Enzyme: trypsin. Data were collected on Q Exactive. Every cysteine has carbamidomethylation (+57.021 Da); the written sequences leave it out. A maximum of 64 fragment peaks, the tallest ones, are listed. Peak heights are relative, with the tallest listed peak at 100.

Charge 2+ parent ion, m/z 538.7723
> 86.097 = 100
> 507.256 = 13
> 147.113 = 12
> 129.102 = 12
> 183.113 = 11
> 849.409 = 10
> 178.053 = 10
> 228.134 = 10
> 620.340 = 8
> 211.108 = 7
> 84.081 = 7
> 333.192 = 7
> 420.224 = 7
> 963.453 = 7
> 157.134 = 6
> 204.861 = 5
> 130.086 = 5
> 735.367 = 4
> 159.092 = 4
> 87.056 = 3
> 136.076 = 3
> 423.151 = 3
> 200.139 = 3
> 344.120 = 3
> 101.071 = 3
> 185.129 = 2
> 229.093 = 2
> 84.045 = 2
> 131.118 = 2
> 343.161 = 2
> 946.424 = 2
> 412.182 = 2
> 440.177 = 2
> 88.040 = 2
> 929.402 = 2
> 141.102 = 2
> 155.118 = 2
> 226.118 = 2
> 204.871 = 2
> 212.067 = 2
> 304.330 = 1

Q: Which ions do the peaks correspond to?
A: 84.081 is K-NH3 immonium; 86.097 is L/I immonium; 87.056 is N immonium; 88.040 is D immonium; 129.102 is y1-H2O+; 130.086 is y1-NH3+; 147.113 is y1+; 159.092 is W immonium; 200.139 is a2+; 211.108 is b2-NH3+; 228.134 is b2+; 229.093 is NN internal; 333.192 is y2+; 343.161 is NDL internal; 344.120 is NND internal; 420.224 is y3+; 440.177 is b4-NH3+; 507.256 is y4+; 620.340 is y5+; 735.367 is y6+; 849.409 is y7+; 946.424 is y8-NH3+; 963.453 is y8+

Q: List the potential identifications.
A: LNNDLSSWK (prob. 99%)